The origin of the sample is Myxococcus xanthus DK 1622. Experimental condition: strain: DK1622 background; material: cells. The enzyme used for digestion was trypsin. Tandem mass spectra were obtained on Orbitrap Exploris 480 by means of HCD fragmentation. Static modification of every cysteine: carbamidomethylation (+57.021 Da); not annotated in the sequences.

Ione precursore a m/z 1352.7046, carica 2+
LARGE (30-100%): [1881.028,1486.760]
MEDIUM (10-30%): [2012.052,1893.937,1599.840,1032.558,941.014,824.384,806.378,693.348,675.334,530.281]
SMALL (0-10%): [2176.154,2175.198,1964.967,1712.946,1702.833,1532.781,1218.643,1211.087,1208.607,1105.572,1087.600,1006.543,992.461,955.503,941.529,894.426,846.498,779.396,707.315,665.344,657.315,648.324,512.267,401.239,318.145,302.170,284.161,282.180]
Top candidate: TSIVEYMPALLPIEDADISKELEK
Est. probability: 90%
Mods: none; Chemical formula: C121H198N26O41S; Calculated monoisotopic mass: 2703.3929 Da; Precursor error: +0.7 ppm; Intensity explained: 79%; Bonds covered: 10 of 23; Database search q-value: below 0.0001; Protein: Dihydrolipoyl dehydrogenase (lpdA, Q1D4M9); Location: 200-223; Species: Myxococcus xanthus; Observed mass: 2703.395 Da
Fragment annotation: 282.18 is internal PAL, 284.16 is b3-H2O, 302.17 is b3, 401.24 is b4, 512.27 is b5-H2O, 530.28 is b5, 675.33 is b6-H2O, 693.35 is b6, 806.38 is b7-H2O, 824.38 is b7, 846.50 is y7, 941.01 is y17²⁺, 992.46 is b9, 1006.54 is y18²⁺, 1032.56 is y9, 1105.57 is b10, 1218.64 is b11, 1486.76 is y13, 1599.84 is y14, 1712.95 is y15, 1881.03 is y17, 2012.05 is y18